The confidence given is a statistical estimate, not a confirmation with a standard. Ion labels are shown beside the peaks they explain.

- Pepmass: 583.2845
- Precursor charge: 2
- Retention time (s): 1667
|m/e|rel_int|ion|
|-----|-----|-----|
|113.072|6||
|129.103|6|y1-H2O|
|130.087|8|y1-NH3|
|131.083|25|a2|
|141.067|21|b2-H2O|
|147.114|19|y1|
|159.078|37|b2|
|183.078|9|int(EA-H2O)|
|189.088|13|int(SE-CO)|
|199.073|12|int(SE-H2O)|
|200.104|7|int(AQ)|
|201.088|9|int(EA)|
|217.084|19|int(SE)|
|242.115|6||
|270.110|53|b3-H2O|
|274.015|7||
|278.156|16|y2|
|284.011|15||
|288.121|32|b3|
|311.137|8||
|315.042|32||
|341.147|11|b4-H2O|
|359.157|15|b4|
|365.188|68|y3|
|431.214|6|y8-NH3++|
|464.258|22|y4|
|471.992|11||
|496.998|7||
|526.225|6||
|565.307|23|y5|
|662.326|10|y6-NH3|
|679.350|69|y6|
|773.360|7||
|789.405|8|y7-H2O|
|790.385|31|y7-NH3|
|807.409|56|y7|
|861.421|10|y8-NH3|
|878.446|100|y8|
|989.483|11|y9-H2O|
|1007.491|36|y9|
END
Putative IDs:
- ASEAQNTVSMK (confidence 99%)
Calculated monoisotopic mass: 1164.5445 Da
Explained intensity: 88%
Cleavages seen: 9 of 10
Protein's organism: Homo sapiens
Neutral mass: 1164.554 Da

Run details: Species sampled: Homo sapiens. Proteolytic enzyme: trypsin. The data were collected using HCD fragmentation.